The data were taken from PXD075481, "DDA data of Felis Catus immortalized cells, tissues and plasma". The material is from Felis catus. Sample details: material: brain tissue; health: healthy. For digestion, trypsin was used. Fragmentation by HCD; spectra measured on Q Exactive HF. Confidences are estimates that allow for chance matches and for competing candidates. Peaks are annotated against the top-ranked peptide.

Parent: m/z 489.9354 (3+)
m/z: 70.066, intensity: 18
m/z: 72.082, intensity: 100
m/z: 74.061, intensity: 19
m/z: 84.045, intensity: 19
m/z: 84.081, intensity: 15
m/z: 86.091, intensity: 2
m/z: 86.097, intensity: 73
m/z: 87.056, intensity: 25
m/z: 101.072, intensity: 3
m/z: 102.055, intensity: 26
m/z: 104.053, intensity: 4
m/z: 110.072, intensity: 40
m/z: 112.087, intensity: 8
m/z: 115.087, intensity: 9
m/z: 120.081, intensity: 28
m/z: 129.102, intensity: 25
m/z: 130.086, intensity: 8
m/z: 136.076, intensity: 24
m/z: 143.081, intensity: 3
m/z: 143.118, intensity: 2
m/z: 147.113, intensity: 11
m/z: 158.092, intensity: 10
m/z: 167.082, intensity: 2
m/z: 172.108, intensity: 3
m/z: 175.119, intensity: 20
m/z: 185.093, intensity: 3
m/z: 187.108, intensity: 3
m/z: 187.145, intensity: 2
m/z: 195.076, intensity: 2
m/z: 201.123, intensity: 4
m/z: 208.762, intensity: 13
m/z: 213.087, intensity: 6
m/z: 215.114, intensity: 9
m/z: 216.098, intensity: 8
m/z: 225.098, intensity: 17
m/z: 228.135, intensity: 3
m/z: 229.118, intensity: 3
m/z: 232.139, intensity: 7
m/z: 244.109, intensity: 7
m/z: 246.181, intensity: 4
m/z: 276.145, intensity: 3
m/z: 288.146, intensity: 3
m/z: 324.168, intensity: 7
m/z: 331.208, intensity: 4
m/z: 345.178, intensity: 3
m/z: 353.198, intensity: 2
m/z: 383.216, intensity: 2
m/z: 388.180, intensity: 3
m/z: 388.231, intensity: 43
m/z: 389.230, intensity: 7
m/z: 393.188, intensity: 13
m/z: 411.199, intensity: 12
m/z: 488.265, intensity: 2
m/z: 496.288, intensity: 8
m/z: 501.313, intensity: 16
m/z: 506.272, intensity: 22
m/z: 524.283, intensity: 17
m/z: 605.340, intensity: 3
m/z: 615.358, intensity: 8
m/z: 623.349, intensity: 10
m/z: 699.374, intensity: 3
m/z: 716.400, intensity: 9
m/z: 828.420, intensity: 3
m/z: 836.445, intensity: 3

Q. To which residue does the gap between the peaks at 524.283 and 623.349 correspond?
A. The match is valine (V): gap 99.066, residue mass 99.068.

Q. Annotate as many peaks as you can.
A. V immonium 72.082, T immonium 74.061, E-H2O immonium 84.045, L/I immonium 86.097, N immonium 87.056, E immonium 102.055, H immonium 110.072, R-NH3 immonium 112.087, y1-NH3 158.092, y1 175.119, SV internal 187.108, SI internal 201.123, y2-NH3 215.114, TN internal 216.098, b2 225.098, NL internal 228.135, VE internal 229.118, y2 232.139, b3 324.168, y3 331.208, y4 388.231, b4-H2O 393.188, b4 411.199, a5 496.288, y5 501.313, b5-H2O 506.272, b5 524.283, b6-H2O 605.340, y6 615.358, b6 623.349, y7-NH3 699.374, y7 716.400, y8-NH3 828.420

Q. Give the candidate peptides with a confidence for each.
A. HSVSIVETNLGVGR (prob. 99%)